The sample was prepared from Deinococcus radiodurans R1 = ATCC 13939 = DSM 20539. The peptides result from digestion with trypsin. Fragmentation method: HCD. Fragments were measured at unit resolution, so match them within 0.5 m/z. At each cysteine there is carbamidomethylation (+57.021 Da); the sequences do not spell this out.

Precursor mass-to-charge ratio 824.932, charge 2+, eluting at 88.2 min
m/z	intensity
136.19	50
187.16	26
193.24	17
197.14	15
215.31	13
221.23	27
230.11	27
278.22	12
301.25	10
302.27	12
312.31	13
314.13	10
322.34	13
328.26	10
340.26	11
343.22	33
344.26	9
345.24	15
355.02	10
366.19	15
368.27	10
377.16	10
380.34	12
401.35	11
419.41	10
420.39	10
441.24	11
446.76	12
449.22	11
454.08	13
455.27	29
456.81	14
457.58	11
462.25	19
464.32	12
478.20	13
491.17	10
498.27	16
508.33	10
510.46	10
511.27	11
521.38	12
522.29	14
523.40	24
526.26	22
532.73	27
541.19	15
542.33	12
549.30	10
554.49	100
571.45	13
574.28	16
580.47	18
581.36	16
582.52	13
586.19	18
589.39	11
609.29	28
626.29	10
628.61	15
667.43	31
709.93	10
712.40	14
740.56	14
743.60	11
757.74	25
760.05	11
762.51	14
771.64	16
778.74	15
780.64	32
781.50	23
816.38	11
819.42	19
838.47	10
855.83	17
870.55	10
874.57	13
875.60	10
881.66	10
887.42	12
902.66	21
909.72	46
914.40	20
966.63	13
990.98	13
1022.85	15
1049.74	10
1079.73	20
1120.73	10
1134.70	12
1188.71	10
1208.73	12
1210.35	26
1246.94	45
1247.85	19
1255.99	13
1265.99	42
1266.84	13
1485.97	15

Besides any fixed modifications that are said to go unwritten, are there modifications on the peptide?
No modification to report.

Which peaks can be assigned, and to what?
y3 = 343.22, y5 = 554.49, y6 = 667.43, y7 = 780.64, y8 = 909.72, y9 = 1022.85, y11 = 1208.73, y12 = 1265.99, y14 = 1485.97, y14++ = 743.60, b2 = 221.23, b4 = 441.24, b5 = 498.27, b7 = 740.56, b3-H2O = 366.19, b6-H2O = 609.29, a2 = 193.24, precursor-H2O++ = 816.38, y12 isotope = 1266.84

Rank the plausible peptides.
YGYGGEIELLPNPVK [very strong]

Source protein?
Lipopolysaccharide biosynthesis protein, putative (DR_0444, Q9RX71), residues 171 to 185.

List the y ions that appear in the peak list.
y3, y5, y6, y7, y8, y9, y11, y12 and y14.